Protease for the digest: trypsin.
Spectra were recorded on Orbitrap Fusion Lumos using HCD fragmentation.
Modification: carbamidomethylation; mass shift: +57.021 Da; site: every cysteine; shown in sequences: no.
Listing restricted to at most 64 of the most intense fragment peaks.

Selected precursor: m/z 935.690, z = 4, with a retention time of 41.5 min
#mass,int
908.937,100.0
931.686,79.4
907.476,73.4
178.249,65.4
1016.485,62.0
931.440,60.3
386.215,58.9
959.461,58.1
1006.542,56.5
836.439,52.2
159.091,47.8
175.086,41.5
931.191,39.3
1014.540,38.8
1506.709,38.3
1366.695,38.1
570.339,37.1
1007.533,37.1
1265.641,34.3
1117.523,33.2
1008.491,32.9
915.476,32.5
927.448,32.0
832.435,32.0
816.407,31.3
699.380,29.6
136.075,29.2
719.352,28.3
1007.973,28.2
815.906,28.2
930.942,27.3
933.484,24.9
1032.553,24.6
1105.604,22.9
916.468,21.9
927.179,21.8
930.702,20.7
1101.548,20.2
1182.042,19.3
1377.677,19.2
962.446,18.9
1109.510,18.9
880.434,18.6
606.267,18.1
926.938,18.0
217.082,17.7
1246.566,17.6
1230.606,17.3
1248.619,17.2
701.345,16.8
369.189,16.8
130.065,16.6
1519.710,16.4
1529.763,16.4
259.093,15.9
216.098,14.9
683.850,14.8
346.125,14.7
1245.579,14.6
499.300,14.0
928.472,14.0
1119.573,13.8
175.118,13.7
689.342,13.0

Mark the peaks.
- 175.118: y1+
- 386.215: y3+
- 499.300: y4+
- 570.339: y5+
- 699.380: y6+
- 836.439: y7+
- 907.476: y8+
- 1006.542: y9+
- 1105.604: y10+
- 1265.641: y11+
- 1366.695: y12+
- 683.850: y12++
- 1529.763: y13+
- 815.906: y14++
- 880.434: y15++
- 908.937: y16++
- 959.461: y17++
- 1016.485: y18++
- 1117.523: y19++
- 1182.042: y20++
- 1246.566: y21++
- 606.267: b5+
- 719.352: b6+
- 832.435: b7+
- 933.484: b8+
- 1032.553: b9+
- 1119.573: b10+
- 1248.619: b11+
- 1377.677: b12+
- 689.342: b12++
- 1506.709: b13+
- 962.446: b16++
- 369.189: y3-NH3+
- 1007.973: y18-NH3++
- 701.345: b6-H2O+
- 915.476: b8-H2O+
- 1014.540: b9-H2O+
- 1230.606: b11-H2O+
- 931.191: prec-H2O++++
- 931.440: prec-NH3++++
- 216.098: NT internal
- 217.082: SE internal
- 259.093: EE internal
- 346.125: SEE internal
- 136.075: imm. Y
- 159.091: imm. W
- 816.407: y14++ M+1
- 931.686: prec-NH3++++ M+1

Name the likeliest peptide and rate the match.
1. YFAHSILTVSEEEW(+15.99)NTGETYTCVVAHEALPNR (0.90)